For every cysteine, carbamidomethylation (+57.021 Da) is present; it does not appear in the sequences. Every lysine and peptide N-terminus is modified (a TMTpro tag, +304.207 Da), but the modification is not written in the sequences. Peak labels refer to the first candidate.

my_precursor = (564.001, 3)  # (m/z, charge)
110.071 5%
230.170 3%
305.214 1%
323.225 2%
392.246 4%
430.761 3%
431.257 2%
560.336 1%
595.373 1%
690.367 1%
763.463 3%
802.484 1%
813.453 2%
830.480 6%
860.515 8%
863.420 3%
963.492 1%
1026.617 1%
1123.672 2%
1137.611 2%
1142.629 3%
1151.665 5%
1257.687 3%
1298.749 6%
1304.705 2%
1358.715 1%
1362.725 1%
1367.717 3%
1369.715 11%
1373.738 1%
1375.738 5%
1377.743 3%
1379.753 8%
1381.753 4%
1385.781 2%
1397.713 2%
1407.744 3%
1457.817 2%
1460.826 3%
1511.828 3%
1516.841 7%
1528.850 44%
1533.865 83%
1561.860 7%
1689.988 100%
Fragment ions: y3 +SGK 595.37 | y5 +PA 763.46 | y6 +P 860.52 | y6++ 430.76 | y10 1298.75 | b1 +S 392.25 | b3 +PA 560.34 | b5 +NR 830.48 | b5-NH3 813.45 | a5 802.48 | prec 1689.99 | whole tag 305.21
Leading candidate: SPANRPPASGK (prob. 90%)
Backbone bonds with an ion: 5 of 10
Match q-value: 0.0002
From protein: Proline rich 36 (Prr36, D3ZUH5)

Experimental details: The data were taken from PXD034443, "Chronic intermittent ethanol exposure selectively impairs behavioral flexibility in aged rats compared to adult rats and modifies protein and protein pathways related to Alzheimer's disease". organism=Rattus norvegicus. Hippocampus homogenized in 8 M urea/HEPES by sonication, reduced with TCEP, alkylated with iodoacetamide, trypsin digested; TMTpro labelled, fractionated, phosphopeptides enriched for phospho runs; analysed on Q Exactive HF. Sample conditions: material: hippocampus; time: young adult (8 weeks old at start); tmt mix: ethanol gavage and water gavage rats; fraction: 8. Digestion protease: trypsin. Run on Q Exactive HF.